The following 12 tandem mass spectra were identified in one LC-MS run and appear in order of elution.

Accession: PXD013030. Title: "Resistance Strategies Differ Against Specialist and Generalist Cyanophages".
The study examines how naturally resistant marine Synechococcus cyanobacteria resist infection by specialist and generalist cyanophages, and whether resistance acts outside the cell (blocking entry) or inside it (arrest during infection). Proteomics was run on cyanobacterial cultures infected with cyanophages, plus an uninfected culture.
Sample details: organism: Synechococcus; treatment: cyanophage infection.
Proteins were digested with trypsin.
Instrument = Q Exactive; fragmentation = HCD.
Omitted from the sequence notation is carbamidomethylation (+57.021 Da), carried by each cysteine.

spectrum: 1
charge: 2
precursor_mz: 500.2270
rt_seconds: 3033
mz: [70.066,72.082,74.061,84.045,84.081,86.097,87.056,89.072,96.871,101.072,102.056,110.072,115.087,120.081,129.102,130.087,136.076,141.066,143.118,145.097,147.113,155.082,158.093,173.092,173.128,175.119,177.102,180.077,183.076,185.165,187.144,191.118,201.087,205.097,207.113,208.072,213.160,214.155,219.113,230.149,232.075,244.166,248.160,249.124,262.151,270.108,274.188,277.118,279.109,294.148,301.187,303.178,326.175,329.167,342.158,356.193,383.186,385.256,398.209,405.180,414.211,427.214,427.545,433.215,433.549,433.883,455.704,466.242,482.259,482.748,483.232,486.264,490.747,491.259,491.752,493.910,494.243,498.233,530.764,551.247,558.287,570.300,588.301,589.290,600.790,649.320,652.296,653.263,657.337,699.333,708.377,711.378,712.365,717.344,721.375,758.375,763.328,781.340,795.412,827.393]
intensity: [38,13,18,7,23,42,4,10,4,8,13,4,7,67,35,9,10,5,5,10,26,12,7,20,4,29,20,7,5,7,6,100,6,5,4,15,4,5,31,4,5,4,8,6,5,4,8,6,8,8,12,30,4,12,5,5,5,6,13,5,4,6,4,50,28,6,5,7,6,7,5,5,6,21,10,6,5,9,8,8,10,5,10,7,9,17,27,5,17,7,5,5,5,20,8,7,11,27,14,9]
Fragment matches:
a2 191.118
imm. F 120.081
y1-H2O 129.102
b2 219.113
y5 652.296
y6 781.340
y1 147.113
imm. K-NH3 84.081
y6-CH4SO 717.344
imm. T 74.061
imm. E 102.056
y6-H2O 763.328
y5-CH4SO 588.301
y1-NH3 130.087
y4 551.247
y2 294.148
imm. Q 101.072
imm. E-H2O 84.045
y2-NH3 277.118
y3-NH3 405.180
y7-H2O++ 455.704
y2-CH4SO 230.149
Proposed peptides:
1. AFETEQM(ox)K 99%

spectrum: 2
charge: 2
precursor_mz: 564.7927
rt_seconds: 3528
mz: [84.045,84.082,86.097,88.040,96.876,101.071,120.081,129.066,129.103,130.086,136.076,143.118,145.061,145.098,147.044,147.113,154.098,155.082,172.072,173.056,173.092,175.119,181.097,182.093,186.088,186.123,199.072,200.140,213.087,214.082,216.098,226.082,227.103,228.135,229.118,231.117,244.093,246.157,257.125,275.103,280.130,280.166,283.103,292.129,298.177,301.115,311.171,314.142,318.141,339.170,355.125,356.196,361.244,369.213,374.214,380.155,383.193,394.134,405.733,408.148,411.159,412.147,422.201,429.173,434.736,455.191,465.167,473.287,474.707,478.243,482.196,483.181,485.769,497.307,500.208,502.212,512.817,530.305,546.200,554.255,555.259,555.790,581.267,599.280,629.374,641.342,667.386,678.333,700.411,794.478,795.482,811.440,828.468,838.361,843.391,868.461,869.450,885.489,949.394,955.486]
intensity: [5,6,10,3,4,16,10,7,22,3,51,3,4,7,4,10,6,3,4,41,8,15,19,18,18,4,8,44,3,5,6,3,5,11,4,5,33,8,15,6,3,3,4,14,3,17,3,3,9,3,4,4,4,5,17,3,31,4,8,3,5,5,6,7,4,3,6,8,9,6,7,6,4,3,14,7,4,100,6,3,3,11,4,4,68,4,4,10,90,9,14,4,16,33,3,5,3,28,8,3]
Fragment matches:
y5 530.305
y7 700.411
y6 629.374
internal VQ-CO 200.140
b2 173.056
b3 244.093
y9 885.489
internal GQ 186.088
b4 301.115
y3 374.214
imm. Q 101.071
y8 828.468
internal AGQ 257.125
y1 175.119
b6 500.208
parent-H2O++ 555.790
internal VQ 228.135
y2 246.157
y4 473.287
internal GA 129.066
b5 429.173
b6-H2O 482.196
a3 216.098
b6-NH3 483.181
y9-NH3 868.461
b5-H2O 411.159
b5-NH3 412.147
imm. Q-NH3 84.045
b7-H2O 581.267
b7 599.280
b4-H2O 283.103
y9-NH3++ 434.736
a2 145.061
y8-NH3 811.440
b3-H2O 226.082
a1 88.040
Proposed peptides:
1. DGAGQAVGVQAR 99%

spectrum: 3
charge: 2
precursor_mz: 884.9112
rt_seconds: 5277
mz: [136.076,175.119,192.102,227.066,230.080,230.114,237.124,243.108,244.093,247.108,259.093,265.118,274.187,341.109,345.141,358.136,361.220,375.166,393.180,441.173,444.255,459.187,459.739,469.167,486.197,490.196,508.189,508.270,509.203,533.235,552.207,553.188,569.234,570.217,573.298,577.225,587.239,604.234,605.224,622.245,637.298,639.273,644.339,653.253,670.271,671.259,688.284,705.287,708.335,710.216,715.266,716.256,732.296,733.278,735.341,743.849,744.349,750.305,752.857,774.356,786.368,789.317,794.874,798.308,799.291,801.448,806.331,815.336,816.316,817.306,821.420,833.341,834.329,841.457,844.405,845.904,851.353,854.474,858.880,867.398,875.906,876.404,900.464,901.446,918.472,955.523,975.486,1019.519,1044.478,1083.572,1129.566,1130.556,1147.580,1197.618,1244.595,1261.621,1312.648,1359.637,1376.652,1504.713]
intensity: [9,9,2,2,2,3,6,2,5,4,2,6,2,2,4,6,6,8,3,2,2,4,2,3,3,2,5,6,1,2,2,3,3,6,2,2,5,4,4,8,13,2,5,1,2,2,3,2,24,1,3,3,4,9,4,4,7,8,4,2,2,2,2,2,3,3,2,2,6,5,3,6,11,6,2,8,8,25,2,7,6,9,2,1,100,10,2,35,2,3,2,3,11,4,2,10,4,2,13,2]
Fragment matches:
y8 918.472
y9 1019.519
y8-CH4SO 854.474
y6 708.335
y5 637.298
y12 1376.652
y10 1147.580
b7-NH3 834.329
y11 1261.621
y9-CH4SO 955.523
imm. Y 136.076
y1 175.119
b6-NH3 733.278
parent-NH3++ 876.404
b3-H2O 375.166
b7 851.353
b5 622.245
b6 750.305
y13-NH3++ 744.349
b7-H2O 833.341
y3 361.220
parent-H2O++ 875.906
a2 237.124
internal QDN 358.136
b2 265.118
y6-CH4SO 644.339
internal QD 244.093
y13-H2O++ 743.849
b5-H2O 604.234
internal TQD 345.141
y13++ 752.857
b2-H2O 247.108
y11-CH4SO 1197.618
b6-H2O 732.296
internal TQDN 459.187
y12-CH4SO 1312.648
b5-NH3 605.224
internal TQ 230.114
y7 821.420
y10-NH3 1130.556
internal QDNQ 486.197
b3 393.180
y13 1504.713
y10-H2O 1129.566
y4-CH4SO 444.255
y8++ 459.739
y5-CH4SO 573.298
y14-NH3++ 794.874
y2 274.187
b4-H2O 490.196
y8-H2O 900.464
y11-NH3 1244.595
internal NQ 243.108
y8-NH3 901.446
Proposed peptides:
1. YTQDNQTPIAEM(ox)SVR 99%

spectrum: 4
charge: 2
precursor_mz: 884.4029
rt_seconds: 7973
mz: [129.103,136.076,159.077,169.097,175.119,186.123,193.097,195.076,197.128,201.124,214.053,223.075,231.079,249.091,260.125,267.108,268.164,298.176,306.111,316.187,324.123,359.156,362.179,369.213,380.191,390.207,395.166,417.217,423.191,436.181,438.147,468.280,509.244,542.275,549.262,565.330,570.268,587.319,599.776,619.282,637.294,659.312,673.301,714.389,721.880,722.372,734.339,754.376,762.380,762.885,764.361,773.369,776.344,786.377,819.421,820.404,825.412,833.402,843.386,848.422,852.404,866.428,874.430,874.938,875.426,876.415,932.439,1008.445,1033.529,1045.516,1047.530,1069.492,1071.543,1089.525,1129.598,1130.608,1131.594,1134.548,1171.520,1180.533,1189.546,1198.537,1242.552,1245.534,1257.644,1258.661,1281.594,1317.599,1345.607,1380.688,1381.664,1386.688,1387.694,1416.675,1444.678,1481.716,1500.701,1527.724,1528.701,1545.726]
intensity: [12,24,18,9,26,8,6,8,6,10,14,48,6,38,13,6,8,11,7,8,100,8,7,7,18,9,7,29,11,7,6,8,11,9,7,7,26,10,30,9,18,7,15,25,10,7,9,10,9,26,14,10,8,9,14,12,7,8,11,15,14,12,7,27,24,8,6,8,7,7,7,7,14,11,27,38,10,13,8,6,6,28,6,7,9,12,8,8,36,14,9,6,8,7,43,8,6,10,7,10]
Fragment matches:
y3 324.123
y2 223.075
b13 1444.678
b2 249.091
b12 1345.607
b11++ 599.776
b11 1198.537
b5 570.268
y2-CH4SO 159.077
b12++ 673.301
b13-CH4SO 1380.688
b14-H2O++ 764.361
parent-CH4SO++ 852.404
b11-CH4SO 1134.548
y3-CH4SO 260.125
y4 423.191
b14-H2O 1527.724
b14 1545.726
b14++ 773.369
a5 542.275
y3-H2O 306.111
b4-CH4SO 369.213
b10 1069.492
a13 1416.675
b11-H2O 1180.533
b2-H2O 231.079
Proposed peptides:
1. TM(ox)ALHPSVSEEFVTM(ox)G 90%

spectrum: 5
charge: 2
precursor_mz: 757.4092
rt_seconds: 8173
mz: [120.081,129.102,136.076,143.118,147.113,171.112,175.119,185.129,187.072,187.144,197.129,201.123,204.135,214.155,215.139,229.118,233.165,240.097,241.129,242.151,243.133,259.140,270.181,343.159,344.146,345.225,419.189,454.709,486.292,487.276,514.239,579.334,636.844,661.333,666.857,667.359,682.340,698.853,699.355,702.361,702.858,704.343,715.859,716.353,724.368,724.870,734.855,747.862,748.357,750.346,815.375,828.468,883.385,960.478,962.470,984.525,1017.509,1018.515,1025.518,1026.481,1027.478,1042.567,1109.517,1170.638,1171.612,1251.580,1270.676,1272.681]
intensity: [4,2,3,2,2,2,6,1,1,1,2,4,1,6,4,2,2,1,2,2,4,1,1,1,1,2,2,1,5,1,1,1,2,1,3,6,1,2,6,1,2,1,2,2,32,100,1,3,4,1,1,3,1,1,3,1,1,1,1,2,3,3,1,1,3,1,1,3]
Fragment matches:
y4 486.292
b2 215.139
y1-H2O 129.102
b2-H2O 197.129
y1 147.113
y8 984.525
a2 187.144
y10 1170.638
Proposed peptides:
1. LTESVEQQLPEIK 90%

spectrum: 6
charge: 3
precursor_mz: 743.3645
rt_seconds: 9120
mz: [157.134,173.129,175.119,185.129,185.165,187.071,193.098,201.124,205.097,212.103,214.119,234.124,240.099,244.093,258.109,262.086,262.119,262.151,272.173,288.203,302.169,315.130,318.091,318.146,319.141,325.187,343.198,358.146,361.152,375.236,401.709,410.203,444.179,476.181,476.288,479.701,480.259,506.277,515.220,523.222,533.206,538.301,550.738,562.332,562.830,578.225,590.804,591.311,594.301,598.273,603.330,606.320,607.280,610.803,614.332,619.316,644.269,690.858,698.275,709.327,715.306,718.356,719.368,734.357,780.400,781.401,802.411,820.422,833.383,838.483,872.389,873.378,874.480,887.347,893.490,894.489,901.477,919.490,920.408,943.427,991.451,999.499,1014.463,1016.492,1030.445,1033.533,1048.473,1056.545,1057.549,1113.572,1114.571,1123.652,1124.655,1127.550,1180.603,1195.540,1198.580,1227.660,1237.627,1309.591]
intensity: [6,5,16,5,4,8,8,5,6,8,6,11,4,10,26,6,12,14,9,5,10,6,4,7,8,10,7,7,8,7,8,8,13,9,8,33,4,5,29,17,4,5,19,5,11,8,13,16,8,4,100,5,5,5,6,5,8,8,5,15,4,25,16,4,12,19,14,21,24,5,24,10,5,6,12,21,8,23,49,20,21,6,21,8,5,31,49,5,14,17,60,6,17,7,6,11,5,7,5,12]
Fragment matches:
y5 603.330
y10 1048.473
y8 920.408
b9 1033.533
y6 718.356
y7 833.383
b8 919.490
y9 991.451
b7 820.422
y1 175.119
b6 719.368
b5 591.311
y2 262.151
b7-H2O 802.411
b10++ 590.804
internal NF 262.119
y12 1309.591
internal NF-CO 234.124
y11 1195.540
internal DQ 244.093
y5++ 302.169
b8-H2O 901.477
b7-H2O++ 401.709
b4 476.288
internal NFG 319.141
y3 375.236
internal FG 205.097
b10 1180.603
internal VN 214.119
y4 506.277
internal TV 201.124
b11-NH3++ 610.803
b11++ 619.316
b11 1237.627
internal TV-CO 173.129
internal SDD 318.091
y11++ 598.273
Proposed peptides:
1. KAYLDQTVNFGASDDPMISR 99%
Apparently also in the isolation window: EGAIGYLNQSYIR, charge 2, m/z 742.38; its peaks: b2 187.071, b3 258.109, y2 288.203, y4 538.301, y6 780.400, y7 893.490, y8 1056.545, y9 1113.572

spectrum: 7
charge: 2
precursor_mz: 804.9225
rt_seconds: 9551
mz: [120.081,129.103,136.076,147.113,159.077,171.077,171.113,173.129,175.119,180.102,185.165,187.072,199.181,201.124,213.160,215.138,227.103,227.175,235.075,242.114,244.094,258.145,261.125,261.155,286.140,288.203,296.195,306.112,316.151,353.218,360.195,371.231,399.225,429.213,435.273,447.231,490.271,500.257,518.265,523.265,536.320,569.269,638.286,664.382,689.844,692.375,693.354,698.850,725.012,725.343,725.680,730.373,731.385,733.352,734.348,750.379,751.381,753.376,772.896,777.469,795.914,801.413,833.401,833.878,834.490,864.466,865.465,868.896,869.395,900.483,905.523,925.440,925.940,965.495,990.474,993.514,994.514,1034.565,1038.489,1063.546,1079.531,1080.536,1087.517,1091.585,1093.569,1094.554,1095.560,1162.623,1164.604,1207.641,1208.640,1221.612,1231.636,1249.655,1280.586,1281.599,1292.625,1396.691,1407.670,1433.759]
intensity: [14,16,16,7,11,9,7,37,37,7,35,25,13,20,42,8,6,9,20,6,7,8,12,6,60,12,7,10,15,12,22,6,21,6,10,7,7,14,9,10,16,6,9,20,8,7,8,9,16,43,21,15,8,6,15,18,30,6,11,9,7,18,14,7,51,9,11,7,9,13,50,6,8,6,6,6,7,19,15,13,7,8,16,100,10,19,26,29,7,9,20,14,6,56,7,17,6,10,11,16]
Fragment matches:
y10 1091.585
y12 1249.655
y7 834.490
y8 905.523
b2 213.160
y1 175.119
a2 185.165
y11 1162.623
b3 360.195
y5 664.382
y9 1034.565
y4 536.320
b5-H2O 500.257
imm. F 120.081
y2 288.203
internal M(ox)SA 306.112
y13 1396.691
y3 435.273
y6 777.469
y13++ 698.850
b5 518.265
y13-H2O++ 689.844
b3-CH4SO 296.195
parent-H2O++ 795.914
a5 490.271
b4 447.231
b4-H2O 429.213
y12-H2O 1231.636
Proposed peptides:
1. VLM(ox)SAGEAGLQTFIR 99%

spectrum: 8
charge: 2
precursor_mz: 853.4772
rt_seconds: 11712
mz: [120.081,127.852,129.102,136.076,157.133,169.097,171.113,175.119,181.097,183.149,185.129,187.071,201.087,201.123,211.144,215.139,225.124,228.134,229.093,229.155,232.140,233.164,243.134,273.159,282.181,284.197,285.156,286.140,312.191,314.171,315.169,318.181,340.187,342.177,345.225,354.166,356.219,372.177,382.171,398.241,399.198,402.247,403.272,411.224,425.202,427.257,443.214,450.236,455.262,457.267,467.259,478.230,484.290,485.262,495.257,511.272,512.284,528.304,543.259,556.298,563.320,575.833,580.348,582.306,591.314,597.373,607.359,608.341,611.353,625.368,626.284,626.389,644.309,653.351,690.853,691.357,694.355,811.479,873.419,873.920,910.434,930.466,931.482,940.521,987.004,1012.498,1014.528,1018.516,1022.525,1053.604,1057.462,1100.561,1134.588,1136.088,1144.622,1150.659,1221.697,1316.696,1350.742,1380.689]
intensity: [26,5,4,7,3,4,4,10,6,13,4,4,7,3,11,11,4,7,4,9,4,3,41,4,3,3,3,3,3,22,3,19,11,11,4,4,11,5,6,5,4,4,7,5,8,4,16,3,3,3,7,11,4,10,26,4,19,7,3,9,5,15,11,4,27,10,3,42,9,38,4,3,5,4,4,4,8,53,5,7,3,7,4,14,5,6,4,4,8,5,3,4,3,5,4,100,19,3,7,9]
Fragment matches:
y12 1150.659
y9 811.479
b2 243.134
internal LEA 314.171
y13 1221.697
internal ELEA 443.214
y12++ 575.833
y10 940.521
a2 215.139
b3 356.219
internal PIE 340.187
b4 485.262
y1 175.119
b5 556.298
y13++ 611.353
internal GLG 228.134
y14 1350.742
internal PGALAG 467.259
a5 528.304
internal ELE 372.177
internal LEAP 411.224
y11 1053.604
y3 345.225
b6 653.351
internal ELE-H2O 354.166
b2-H2O 225.124
y2 232.140
y4 402.247
a4 457.267
internal API 282.181
Proposed peptides:
1. LELEAPIEPGALAGLGR 99%

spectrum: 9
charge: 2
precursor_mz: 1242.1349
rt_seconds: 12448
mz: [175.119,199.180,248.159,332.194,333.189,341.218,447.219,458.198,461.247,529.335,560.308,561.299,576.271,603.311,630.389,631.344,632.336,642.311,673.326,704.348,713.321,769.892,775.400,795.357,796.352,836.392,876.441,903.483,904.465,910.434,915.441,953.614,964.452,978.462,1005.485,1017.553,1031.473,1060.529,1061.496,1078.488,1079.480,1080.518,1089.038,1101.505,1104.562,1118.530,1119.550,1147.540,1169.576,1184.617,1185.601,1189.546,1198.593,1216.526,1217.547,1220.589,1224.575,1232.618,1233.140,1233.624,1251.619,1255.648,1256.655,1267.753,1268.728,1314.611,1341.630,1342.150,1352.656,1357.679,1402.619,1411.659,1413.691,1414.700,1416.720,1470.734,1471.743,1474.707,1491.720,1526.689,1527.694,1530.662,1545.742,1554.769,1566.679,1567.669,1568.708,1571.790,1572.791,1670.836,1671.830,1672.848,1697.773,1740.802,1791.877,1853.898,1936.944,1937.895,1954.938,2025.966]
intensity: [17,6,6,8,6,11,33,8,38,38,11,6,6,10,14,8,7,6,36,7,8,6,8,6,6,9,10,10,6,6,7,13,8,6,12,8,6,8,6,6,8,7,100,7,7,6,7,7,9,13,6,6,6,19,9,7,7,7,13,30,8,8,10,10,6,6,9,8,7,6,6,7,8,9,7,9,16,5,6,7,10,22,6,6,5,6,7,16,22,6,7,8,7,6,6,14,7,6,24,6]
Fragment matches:
y5 529.335
parent-NH3++ 1233.624
b17 1954.938
b13 1530.662
b11 1216.526
y6 630.389
b16 1853.898
y9 953.614
parent-H2O++ 1233.140
y21++ 1184.617
y11 1267.753
b4 458.198
b17-H2O 1936.944
b8 915.441
b10 1101.505
y2 248.159
b6 642.311
b15 1740.802
b17-NH3 1937.895
b12 1402.619
Proposed peptides:
1. DRADAICLGEDWQPLLTPALTK 99%

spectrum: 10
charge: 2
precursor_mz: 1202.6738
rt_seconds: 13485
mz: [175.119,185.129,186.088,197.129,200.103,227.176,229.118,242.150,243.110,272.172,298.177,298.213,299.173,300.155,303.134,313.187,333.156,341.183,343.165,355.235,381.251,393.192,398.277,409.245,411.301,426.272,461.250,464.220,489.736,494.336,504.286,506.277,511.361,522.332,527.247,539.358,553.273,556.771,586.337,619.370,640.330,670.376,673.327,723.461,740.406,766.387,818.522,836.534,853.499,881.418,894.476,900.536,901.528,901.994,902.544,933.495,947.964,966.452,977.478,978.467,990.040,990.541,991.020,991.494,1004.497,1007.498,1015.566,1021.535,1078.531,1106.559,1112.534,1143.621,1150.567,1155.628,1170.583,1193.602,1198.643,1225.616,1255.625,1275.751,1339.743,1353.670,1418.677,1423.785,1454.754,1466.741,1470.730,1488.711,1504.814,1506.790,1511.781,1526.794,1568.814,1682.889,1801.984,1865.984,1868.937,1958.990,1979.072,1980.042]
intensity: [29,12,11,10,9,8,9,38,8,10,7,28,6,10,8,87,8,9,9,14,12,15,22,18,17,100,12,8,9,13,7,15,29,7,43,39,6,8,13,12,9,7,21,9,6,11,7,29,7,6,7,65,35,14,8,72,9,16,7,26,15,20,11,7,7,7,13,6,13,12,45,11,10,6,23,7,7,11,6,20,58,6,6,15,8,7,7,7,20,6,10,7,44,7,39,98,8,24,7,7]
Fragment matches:
b4 426.272
y18 1865.984
b3 313.187
y18++ 933.495
y8 900.536
y12 1339.743
y15 1568.814
internal PSIGGD 527.247
b5 539.358
y18-CH4SO 1801.984
b2 242.150
a5 511.361
b8 836.534
y1 175.119
internal ALL 298.213
a4 398.277
y19++ isotope 990.541
b15 1504.814
y12-CH4SO 1275.751
b4-NH3 409.245
internal ALLL 411.301
y4 506.277
y3 393.192
y19++ 990.040
y9 1015.566
internal AL 185.129
y10 1143.621
internal PV 197.129
y14 1511.781
internal QA 200.103
internal VQD 343.165
internal LL 227.176
b5-NH3 522.332
y19 1979.072
y12++ 670.376
b8-H2O 818.522
internal LPS 298.177
Proposed peptides:
1. LQALLPSIGGDPVQDPALLLAM(ox)R 99%

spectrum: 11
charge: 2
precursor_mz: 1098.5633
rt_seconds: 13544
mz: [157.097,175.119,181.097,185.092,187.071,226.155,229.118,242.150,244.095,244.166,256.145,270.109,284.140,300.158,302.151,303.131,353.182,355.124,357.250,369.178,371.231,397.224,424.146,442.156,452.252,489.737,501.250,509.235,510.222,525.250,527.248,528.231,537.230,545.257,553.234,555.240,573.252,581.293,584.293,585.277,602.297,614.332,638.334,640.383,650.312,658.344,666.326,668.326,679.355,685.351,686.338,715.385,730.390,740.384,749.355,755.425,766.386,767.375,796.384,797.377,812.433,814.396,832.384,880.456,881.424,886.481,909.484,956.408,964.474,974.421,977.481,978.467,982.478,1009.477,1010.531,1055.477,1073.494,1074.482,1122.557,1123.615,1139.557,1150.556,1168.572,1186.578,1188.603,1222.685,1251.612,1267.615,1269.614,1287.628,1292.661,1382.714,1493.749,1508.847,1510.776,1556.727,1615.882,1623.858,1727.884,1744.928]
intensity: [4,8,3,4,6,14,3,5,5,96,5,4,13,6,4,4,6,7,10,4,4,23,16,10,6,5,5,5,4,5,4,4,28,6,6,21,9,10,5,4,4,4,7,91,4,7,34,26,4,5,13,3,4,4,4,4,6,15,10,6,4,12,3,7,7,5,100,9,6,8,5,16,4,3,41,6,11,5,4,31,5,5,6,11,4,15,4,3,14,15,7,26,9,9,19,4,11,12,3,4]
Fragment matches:
y8 909.484
y2 244.166
y5 640.383
y9 1010.531
internal PGDPWI 666.326
y10 1123.615
y12 1382.714
b7-H2O 668.326
internal PWI 397.224
b6-H2O 555.240
y13 1510.776
b12 1287.628
y11 1222.685
b12-H2O 1269.614
y2-H2O 226.155
internal PW 284.140
b7 686.338
b8 814.396
y14 1623.858
b10 1073.494
b11 1186.578
y3 357.250
b5-H2O 442.156
b8-H2O 796.384
b9-H2O 956.408
y13-NH3 1493.749
b6 573.252
b9 974.421
a7 658.344
b4-H2O 355.124
b2 187.071
b10-H2O 1055.477
b11-H2O 1168.572
a6 545.257
internal LQCV 501.250
internal GEG 244.095
internal LQ 242.150
internal PW-CO 256.145
b15 1556.727
y7 812.433
internal PGD 270.109
internal GSLL 371.231
Proposed peptides:
1. EGEGSLLQCVLTPGDPWIPK 90%

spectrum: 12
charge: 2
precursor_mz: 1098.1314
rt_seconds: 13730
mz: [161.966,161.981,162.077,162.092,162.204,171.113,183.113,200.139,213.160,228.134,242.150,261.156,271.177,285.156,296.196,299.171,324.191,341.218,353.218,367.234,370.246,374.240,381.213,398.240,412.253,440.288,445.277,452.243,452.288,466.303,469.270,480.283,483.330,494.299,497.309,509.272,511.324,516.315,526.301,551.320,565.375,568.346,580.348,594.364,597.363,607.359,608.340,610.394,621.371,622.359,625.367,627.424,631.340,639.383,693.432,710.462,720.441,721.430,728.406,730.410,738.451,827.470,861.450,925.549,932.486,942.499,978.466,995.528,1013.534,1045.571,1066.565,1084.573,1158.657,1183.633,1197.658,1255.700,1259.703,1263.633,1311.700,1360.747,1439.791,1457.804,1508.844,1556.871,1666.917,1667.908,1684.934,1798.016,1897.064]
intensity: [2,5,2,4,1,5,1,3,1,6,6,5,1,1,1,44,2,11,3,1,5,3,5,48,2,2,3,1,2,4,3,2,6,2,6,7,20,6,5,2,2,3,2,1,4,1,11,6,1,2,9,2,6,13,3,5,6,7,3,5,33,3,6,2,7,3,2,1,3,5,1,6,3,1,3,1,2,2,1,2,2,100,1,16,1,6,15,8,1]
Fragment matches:
y15 1457.804
b4 398.240
b3 299.171
b7 738.451
b5 511.324
y16 1556.871
y17 1684.934
b6 639.383
internal IQV 341.218
y18 1798.016
b7-NH3 721.430
y10 932.486
internal QV 228.134
y7 631.340
b7-H2O 720.441
y9 861.450
a5 483.330
internal IQ 242.150
y17-NH3 1667.908
y6 516.315
y11 1045.571
y3 261.156
a4 370.246
y8 730.410
b2 171.113
b4-NH3 381.213
internal PTTLLA 597.363
y4 374.240
y12 1158.657
internal QV-CO 200.139
y5 445.277
b6-NH3 622.359
y15-H2O 1439.791
internal VIQV 440.288
b5-NH3 494.299
y14 1360.747
y13 1259.703
internal VI 213.160
b6-H2O 621.371
a3 271.177
y17-H2O 1666.917
Proposed peptides:
1. GIQVIQVPTTLLAMVDAAIGGK 99%